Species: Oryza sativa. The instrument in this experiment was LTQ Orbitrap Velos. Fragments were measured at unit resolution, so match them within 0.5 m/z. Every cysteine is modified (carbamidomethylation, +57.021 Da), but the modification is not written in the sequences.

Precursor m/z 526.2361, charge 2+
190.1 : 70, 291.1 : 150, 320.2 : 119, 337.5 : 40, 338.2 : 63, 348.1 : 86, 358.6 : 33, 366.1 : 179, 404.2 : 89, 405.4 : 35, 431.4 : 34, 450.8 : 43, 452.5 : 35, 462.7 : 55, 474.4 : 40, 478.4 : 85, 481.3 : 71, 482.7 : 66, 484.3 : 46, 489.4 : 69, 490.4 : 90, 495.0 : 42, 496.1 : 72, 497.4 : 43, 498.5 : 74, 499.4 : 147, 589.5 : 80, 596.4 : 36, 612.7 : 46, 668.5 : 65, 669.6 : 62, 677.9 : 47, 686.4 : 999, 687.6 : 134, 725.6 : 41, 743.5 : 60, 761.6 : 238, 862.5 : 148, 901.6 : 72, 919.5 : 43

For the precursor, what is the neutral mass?
Subtract 1.00728 from the m/z and multiply the result by 2: 1050.458 Da.

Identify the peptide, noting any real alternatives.
- (+42.01)-M(+15.99)TGETRK(+42.01)E - very high, 98%

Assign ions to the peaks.
b(1) 190.1 | b(2) 291.1 | a(3) 320.2 | b(3) 348.1 | y(3) 474.4 | y(5)-H2O 686.4 | y(6)-H2O 743.5 | y(6) 761.6 | y(7) 862.5